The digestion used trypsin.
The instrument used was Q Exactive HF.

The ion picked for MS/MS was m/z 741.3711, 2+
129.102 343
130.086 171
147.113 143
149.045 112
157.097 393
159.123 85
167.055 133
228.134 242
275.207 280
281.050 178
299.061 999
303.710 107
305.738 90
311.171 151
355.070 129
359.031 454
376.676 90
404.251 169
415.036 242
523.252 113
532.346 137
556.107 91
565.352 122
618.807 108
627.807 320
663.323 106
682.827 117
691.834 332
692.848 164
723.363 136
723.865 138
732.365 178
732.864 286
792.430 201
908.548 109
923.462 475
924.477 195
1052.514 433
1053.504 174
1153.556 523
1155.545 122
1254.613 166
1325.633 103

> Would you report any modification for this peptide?
Modifications to report: none.

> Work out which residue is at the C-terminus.
K = lysine.

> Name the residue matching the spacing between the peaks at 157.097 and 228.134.
The observed gap, 71.037, agrees with the residue mass of alanine (A), 71.037.

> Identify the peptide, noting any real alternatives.
VGATTEMEMKEKK (confident, 99%)

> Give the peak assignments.
| m/z | ion |
|---|---|
| 147.11 | y_1 +K |
| 275.21 | y_2 +K |
| 404.25 | y_3 +E |
| 532.35 | y_4 +K |
| 792.43 | y_6 +EM |
| 923.46 | y_7 +M |
| 1052.51 | y_8 +E |
| 1153.56 | y_9 +T |
| 1254.61 | y_10 +T |
| 627.81 | y_10(2+) |
| 1325.63 | y_11 +A |
| 663.32 | y_11(2+) |
| 691.83 | y_12(2+) +G |
| 157.10 | b_2 +VG |
| 228.13 | b_3 +A |
| 130.09 | y_1-NH3 |
| 618.81 | y_10-H2O(2+) |
| 682.83 | y_12-H2O(2+) |
| 311.17 | b_4-H2O |
| 129.10 | a_2 |
| 732.37 | parent-H2O(2+) |
| 732.86 | parent-NH3(2+) |